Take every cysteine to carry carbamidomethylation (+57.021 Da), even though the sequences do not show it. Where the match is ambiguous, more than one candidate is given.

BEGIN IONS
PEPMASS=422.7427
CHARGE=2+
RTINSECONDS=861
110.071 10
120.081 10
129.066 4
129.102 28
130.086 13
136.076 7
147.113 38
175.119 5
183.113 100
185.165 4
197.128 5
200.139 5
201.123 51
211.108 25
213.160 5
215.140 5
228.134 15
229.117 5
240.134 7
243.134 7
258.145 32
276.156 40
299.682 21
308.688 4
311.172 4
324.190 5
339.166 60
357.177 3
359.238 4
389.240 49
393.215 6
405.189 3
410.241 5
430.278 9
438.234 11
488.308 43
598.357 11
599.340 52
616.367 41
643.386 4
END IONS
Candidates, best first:
#1 EVQVIEK | 99%
Chemical formula: C37H65N9O13
Bonds covered: 5 of 6
Protein match: Titin (Ttn, A2ASS6)
Residues: 3161-3167
Annotated peaks: 129.102 [y1-H2O], 130.086 [y1-NH3], 147.113 [y1], 185.165 [int(VI-CO)], 200.139 [int(VQ-CO)], 201.123 [a2], 211.108 [b2-H2O], 213.160 [int(VI)], 215.140 [int(IE-CO)], 228.134 [int(VQ)], 229.117 [b2], 243.134 [int(IE)], 258.145 [y2-H2O], 276.156 [y2], 299.682 [y5-H2O^2], 308.688 [y5^2], 339.166 [b3-H2O], 357.177 [b3], 389.240 [y3], 438.234 [b4-H2O], 488.308 [y4], 598.357 [y5-H2O], 599.340 [y5-NH3], 616.367 [y5]

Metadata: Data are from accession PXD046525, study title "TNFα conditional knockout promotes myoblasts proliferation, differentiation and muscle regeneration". The sample was obtained from Mus musculus. Recorded for this sample: material: primary myoblasts; genotype: floxed control (Tnf flox); time: 2 days differentiation; extract: nuclear protein fraction. The proteins underwent trypsin digestion. The measurements used Orbitrap Exploris 480 as the mass spectrometer and HCD for fragmentation.